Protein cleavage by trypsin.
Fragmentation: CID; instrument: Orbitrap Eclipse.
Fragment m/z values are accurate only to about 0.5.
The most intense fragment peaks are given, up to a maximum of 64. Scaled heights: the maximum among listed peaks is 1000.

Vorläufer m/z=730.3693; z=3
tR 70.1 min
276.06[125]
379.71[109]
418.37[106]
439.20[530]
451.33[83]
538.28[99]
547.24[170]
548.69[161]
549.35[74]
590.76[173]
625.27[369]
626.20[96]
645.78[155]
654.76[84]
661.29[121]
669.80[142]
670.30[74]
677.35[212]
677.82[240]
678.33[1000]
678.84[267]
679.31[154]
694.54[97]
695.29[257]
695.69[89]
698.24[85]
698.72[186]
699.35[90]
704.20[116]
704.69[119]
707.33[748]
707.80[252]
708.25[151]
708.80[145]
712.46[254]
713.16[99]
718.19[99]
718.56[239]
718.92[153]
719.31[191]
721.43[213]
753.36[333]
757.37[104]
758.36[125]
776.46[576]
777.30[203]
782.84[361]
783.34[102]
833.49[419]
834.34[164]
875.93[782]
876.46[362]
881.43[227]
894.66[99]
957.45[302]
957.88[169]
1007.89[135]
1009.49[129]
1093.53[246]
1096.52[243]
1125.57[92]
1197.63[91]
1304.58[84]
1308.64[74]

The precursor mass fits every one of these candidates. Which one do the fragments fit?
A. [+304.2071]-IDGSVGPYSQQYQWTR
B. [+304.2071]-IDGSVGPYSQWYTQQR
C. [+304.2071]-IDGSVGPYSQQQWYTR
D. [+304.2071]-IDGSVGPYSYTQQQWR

Option C: [+304.2071]-IDGSVGPYSQQQWYTR.

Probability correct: 99%
Assignments: 276.06 y2; 439.20 y3; 625.27 y4; 753.36 y5; 881.43 y6; 1009.49 y7; 1096.52 y8; 548.69 y8^2; 678.84 y10^2; 707.33 y11^2; 418.37 b1; 677.35 b4; 776.46 b5; 833.49 b6; 1093.53 b8; 547.24 b8^2; 590.76 b9^2; 1308.64 b10; 654.76 b10^2; 718.92 b11^2; 782.84 b12^2; 875.93 b13^2; 957.45 b14^2; 758.36 b5-H2O; 538.28 b8-H2O^2; 626.20 y4+i; 777.30 b5+i; 834.34 b6+i